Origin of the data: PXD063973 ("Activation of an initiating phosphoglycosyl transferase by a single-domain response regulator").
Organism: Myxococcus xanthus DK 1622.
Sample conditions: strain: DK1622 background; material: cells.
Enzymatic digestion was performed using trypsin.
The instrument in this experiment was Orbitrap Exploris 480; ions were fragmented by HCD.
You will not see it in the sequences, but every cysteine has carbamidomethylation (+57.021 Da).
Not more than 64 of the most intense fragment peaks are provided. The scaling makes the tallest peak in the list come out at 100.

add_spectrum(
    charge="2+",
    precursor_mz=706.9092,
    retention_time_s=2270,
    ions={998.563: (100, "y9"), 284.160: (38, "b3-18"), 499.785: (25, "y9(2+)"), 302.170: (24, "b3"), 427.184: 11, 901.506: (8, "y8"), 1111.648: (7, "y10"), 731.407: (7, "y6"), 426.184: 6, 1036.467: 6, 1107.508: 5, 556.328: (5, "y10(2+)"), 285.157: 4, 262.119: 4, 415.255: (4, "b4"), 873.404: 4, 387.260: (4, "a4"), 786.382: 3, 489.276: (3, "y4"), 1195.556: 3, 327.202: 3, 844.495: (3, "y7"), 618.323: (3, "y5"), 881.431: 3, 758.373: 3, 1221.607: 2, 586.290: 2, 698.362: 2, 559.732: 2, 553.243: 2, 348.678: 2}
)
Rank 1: TSLLPGLLENLSR
Estimated confidence: very high
Molecular formula: C62H109N17O20 | Calculated mass: 1411.8035 Da | Precursor mass error: +0.3 ppm | Bond coverage: 7 of 12 | Protein: Phenylalanine--tRNA ligase beta subunit (pheT, Q1D6D9) | Taxon: Myxococcus xanthus | Residues whose order the peaks leave open: T1-L3, N10-R13